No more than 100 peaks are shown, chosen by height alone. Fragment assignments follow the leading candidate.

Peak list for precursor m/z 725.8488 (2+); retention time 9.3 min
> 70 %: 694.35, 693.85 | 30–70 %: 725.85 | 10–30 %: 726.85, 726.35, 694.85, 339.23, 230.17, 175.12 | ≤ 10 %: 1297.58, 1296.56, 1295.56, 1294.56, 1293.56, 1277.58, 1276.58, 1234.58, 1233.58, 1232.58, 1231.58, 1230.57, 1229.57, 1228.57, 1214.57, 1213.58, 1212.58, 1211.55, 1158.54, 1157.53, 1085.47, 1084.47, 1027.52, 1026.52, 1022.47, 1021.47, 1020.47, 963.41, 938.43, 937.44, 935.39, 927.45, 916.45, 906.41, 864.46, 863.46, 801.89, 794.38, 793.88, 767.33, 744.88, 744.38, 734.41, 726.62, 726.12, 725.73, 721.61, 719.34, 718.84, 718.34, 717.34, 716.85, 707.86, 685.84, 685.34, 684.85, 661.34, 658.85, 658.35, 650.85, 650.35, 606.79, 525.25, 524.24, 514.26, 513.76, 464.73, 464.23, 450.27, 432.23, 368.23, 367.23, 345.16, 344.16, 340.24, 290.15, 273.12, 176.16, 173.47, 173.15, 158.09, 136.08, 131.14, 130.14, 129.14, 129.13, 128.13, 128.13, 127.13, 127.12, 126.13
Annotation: 126.13 reporter ion | 127.12 reporter ion | 127.13 reporter ion | 128.13 reporter ion | 128.13 reporter ion | 129.13 reporter ion | 129.14 reporter ion | 130.14 reporter ion | 131.14 reporter ion | 136.08 Imm-Y | 158.09 y1-NH3 | 175.12 y1 | 230.17 intact tag | 273.12 y2-NH3 | 290.15 y2 | 339.23 a1 | 340.24 a1 M+1 | 344.16 y3-NH3 | 367.23 b1 | 368.23 b1 M+1 | 450.27 b2-CH4SO | 464.23 b6²⁺ | 464.73 b6²⁺ M+1 | 514.26 b2 | 524.24 y4 | 525.25 y4 M+1 | 693.85 p-CH4SO²⁺ | 694.35 p-CH4SO²⁺ M+1 | 694.85 p-CH4SO²⁺ M+2 | 716.85 p-H2O²⁺ | 717.34 p-NH3²⁺ | 725.85 p²⁺ | 726.35 p²⁺ M+1 | 726.85 p²⁺ M+2 | 734.41 b5-CH4SO | 767.33 y6 | 863.46 b6-CH4SO | 864.46 b6-CH4SO M+1 | 927.45 b6 | 937.44 y8 | 938.43 y8 M+1 | 1020.47 y9-CH4SO | 1021.47 y9-CH4SO M+1 | 1022.47 y9-CH4SO M+2 | 1026.52 b7-CH4SO | 1027.52 b7-CH4SO M+1 | 1084.47 y9 | 1085.47 y9 M+1 | 1212.58 b9-CH4SO | 1213.58 b9-CH4SO M+1 | 1276.58 b9 | 1277.58 b9 M+1
Plausible peptides: {"(tmt)-HM(ox)GLNEYADR": "90%"}
PTMs: a TMT 6/10/11-plex tag on the N-terminus and oxidation on M2; Calculated mass: 1449.6874 Da; Precursor mass error: -3.0 ppm; Bond coverage: 6 of 9; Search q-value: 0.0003; Taxon: Chaetomium thermophilum; Residues whose order the peaks leave open: G3-L4, N5-E6, Y7-A8

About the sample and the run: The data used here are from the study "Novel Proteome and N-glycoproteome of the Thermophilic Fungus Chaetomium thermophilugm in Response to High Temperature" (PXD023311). The sample is from Thermochaetoides thermophila. Recorded for this sample: strain: CGMCC 3.17990; material: mycelium; medium: CCM medium; time: 3 days growth; temperature: 30, 50 and 55 °C mixed in one TMT set; fraction: 6. The peptides result from digestion with trypsin. Setup: Q Exactive Plus, HCD.